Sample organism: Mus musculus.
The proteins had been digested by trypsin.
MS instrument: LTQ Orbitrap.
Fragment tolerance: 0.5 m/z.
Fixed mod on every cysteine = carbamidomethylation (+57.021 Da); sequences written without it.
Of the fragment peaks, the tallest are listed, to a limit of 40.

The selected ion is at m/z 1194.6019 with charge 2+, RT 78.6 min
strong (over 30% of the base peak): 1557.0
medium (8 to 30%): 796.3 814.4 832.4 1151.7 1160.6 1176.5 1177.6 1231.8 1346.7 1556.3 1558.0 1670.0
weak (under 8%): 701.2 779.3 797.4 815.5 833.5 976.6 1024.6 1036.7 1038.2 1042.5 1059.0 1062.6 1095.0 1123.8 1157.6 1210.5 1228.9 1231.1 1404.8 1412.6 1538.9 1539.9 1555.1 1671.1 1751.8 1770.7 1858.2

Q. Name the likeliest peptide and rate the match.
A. AAEQMSTLPIDAPSPLENLEQK(+6.02), high

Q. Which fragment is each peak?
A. 1557.0 -> y14, 1160.6 -> y10, 832.4 -> b8, 814.4 -> b8-H2O, 1231.8 -> y11, 1346.7 -> y12, 1558.0 -> y14 M+1, 1670.0 -> y15, 976.6 -> y8, 1157.6 -> b11, 1538.9 -> y14-H2O, 1858.2 -> y17, 1210.5 -> b12-H2O, 1024.6 -> b10-H2O, 1751.8 -> b17, 1412.6 -> b14, 1042.5 -> b10, 701.2 -> b7-H2O, 1059.0 -> y19^2+, 833.5 -> b8 M+1, 1671.1 -> y15 M+1

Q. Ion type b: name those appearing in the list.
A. b8, b10, b11, b14 and b17.

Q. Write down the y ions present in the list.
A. y8, y10, y11, y12, y14, y15, y17 and y19.